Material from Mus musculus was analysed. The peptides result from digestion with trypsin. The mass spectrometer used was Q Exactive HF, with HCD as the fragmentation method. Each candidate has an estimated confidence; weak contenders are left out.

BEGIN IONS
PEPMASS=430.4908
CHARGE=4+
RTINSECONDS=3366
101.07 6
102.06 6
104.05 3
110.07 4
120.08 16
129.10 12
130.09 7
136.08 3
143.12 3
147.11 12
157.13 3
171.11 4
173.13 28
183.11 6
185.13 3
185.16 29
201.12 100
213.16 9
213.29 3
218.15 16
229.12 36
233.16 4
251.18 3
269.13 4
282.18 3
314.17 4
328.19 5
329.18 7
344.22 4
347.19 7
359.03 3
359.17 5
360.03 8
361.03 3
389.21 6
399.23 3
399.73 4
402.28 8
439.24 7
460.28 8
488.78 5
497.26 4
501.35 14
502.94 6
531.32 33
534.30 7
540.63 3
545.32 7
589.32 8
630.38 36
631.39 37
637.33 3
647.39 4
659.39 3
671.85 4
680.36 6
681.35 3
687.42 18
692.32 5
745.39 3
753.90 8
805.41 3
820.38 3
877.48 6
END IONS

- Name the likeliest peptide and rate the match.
  VLFDRVACQGEVVRK
Confidence: 0.99

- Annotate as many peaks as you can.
  185.16: a2
687.42: y6
120.08: immonium F
501.35: y4
129.10: y1-18
147.11: y1
213.16: b2
402.28: y3
753.90: y13(2+)
130.09: y1-17
502.94: y13(3+)
680.36: y12(2+)
102.06: immonium E
101.07: immonium Q
671.85: y12-17(2+)
399.73: y7-17(2+)
344.22: y6(2+)
540.63: y14(3+)
745.39: y13-17(2+)
251.18: y4(2+)
399.23: y7-18(2+)
Probable co-eluting peptide: DLVAIEAK, charge 2, m/z 429.75; its peaks: y2 218.15, b2 229.12, b3 328.19, y3 347.19, y4 460.28, y5 531.32, y6 630.38